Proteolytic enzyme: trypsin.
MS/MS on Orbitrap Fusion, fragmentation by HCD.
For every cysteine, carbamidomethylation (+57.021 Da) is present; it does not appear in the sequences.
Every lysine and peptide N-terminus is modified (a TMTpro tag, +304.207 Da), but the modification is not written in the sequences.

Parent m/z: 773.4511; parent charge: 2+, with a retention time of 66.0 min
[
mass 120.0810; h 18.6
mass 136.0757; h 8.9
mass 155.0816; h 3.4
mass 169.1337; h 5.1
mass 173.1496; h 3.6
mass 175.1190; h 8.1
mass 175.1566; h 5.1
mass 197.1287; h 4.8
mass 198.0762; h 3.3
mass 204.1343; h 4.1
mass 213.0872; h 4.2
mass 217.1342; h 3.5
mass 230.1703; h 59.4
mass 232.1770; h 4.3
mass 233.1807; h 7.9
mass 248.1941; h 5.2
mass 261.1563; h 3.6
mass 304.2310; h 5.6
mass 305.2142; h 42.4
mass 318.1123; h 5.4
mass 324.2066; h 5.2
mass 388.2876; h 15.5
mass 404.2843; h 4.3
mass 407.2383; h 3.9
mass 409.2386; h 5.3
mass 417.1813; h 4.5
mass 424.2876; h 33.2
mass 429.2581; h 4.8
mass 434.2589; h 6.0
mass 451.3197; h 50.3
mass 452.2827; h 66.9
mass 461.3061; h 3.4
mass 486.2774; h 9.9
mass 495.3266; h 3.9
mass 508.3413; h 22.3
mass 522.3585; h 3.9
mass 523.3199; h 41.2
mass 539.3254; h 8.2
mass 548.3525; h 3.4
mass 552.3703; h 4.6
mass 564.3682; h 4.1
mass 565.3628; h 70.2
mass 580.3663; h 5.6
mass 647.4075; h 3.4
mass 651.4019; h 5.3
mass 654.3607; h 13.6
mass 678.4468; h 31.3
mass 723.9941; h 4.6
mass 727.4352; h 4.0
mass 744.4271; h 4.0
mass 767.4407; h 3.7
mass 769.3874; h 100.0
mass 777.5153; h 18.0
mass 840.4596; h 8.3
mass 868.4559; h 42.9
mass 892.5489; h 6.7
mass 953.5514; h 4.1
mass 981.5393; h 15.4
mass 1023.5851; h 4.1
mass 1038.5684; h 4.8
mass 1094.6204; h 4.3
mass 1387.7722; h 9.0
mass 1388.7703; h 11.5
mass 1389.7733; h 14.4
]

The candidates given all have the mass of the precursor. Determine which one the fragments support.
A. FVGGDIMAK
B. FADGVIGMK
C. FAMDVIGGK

The peptide is FAMDVIGGK (C). Matches among the b and y ions: 4 for A, 5 for B and 15 for C.

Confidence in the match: near certain
Fragment ions: 451.3197 y1, 508.3413 y2, 565.3628 y3, 678.4468 y4, 777.5153 y5, 892.5489 y6, 1023.5851 y7, 1094.6204 y8, 452.2827 b1, 523.3199 b2, 654.3607 b3, 769.3874 b4, 868.4559 b5, 981.5393 b6, 1038.5684 b7, 424.2876 a1, 495.3266 a2, 840.4596 a5, 953.5514 a6, 318.1123 int(AMD), 417.1813 int(AMDV), 120.0810 imm F, 305.2142 tag ion